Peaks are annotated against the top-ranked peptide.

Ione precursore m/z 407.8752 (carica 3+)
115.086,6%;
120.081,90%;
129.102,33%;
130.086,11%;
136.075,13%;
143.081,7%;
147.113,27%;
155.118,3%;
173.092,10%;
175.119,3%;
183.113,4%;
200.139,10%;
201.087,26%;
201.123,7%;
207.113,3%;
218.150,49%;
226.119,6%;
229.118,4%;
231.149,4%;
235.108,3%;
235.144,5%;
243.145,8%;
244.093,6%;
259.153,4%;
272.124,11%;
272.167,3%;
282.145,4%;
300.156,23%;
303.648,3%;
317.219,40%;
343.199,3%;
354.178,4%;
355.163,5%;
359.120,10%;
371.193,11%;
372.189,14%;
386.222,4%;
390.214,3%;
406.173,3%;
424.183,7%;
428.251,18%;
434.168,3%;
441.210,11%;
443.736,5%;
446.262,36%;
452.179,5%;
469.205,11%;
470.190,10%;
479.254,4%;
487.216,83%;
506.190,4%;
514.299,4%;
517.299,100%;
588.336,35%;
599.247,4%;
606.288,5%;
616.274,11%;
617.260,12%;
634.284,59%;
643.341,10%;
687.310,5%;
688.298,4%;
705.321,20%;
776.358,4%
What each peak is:
  147.113 y(1)
  218.150 y(2)
  317.219 y(3)
  446.262 y(4)
  517.299 y(5)
  259.153 y(5)++
  588.336 y(6)
  243.145 b(2)
  372.189 b(3)
  487.216 b(4)
  634.284 b(5)
  705.321 b(6)
  776.358 b(7)
  129.102 y(1)-H2O
  130.086 y(1)-NH3
  200.139 y(2)-H2O
  201.123 y(2)-NH3
  428.251 y(4)-H2O
  226.119 b(2)-NH3
  354.178 b(3)-H2O
  355.163 b(3)-NH3
  469.205 b(4)-H2O
  470.190 b(4)-NH3
  235.108 b(4)-H2O++
  616.274 b(5)-H2O
  617.260 b(5)-NH3
  687.310 b(6)-H2O
  688.298 b(6)-NH3
  606.288 a(5)
  115.086 internal AA-CO
  143.081 internal AA
  173.092 internal AE-CO
  201.087 internal AE
  229.118 internal EV
  244.093 internal NE
  272.124 internal AAE
  282.145 internal AEV-H2O
  300.156 internal AEV
  359.120 internal NED
  371.193 internal AAEV
  506.190 internal NEDF
  120.081 Imm-F
Leading candidate: KNEDFAAEVAK
Estimated probability: 0.99
Formula: C53H84N14O19; Theoretical neutral mass: 1220.6037 Da; Precursor error: +0.0 ppm; Backbone bonds with an ion: 9 of 10; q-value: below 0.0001; Order not fixed by the main ion series: K1-N2

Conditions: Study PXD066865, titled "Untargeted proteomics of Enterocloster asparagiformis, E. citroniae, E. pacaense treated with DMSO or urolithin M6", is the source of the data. Conditions of this sample: material: cell lysate; treatment: vehicle (DMSO); time: 4 h. For digestion, trypsin was used. Measurements were performed with Orbitrap Fusion as the instrument.